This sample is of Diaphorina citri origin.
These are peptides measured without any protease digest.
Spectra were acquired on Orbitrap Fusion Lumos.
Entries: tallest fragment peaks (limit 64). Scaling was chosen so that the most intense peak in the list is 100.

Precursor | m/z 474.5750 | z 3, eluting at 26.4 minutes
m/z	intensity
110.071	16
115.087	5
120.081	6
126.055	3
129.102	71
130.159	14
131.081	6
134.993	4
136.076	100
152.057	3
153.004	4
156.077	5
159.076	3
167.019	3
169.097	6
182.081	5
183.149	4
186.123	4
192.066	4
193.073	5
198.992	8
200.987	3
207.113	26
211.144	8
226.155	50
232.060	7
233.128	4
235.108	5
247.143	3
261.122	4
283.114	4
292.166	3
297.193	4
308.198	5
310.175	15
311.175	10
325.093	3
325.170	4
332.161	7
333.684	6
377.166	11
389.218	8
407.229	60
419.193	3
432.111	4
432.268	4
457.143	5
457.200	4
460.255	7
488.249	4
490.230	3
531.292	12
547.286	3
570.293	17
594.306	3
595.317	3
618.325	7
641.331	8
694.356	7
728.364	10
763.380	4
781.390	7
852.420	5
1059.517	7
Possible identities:
#1 AYKPAYSAYPKY, 99%
Modifications: none; Elemental formula: C70H96N14O18; Organism: Diaphorina citri
Fragment ions:
131.081	internal SA-CO
136.076	imm. Y
159.076	internal SA
169.097	internal PA
182.081	y1
207.113	a2
226.155	internal KP
233.128	internal YP-CO
235.108	b2
261.122	internal YP
292.166	y2-H2O
297.193	internal KPA
310.175	y2
332.161	internal PAY
389.218	y3-H2O
407.229	y3
419.193	internal PAYS
460.255	b4
490.230	internal PAYSA
531.292	b5
570.293	y4
594.306	y10++
641.331	y5
694.356	b6
728.364	y6
763.380	b7-H2O
781.390	b7
852.420	b8
1059.517	y9